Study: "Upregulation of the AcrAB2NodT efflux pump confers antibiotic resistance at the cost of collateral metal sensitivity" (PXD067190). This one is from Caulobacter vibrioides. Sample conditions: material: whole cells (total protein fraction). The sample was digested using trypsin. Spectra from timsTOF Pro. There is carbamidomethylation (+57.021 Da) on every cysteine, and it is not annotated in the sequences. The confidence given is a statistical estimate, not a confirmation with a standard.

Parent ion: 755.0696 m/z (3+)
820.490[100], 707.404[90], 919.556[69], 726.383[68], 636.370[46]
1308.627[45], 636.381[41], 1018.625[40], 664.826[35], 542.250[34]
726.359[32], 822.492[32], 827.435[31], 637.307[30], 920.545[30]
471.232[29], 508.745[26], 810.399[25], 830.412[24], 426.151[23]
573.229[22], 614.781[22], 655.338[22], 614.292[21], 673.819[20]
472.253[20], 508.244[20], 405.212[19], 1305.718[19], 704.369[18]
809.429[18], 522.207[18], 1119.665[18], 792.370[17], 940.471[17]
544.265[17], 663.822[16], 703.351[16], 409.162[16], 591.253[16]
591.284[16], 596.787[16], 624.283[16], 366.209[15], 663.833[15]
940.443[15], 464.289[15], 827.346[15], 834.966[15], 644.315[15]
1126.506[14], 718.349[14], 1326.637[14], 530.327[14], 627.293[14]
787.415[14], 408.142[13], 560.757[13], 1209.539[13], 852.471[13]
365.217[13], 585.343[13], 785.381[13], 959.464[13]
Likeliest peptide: QADGAVLATMGETVVLATAVFAK 0.99
Precursor error: -2.6 ppm
Share of listed intensity explained: 38%
Bond coverage: 11 of 22
Observed mass: 2262.187 Da
Order not fixed by the main ion series: Q1-V6, T9-E12, T18-A19, F21-K23
Labelled peaks:
y8	820.490
y7	707.404
y9	919.556
b8	726.383
y6	636.370
y10	1018.625
b6	542.250
b9-NH3	810.399
b7	655.338
y11	1119.665
b10-H2O	940.443
y4	464.289
b12-H2O	1126.506
b14-H2O	1326.637
y17-H2O++	852.471
y3	365.217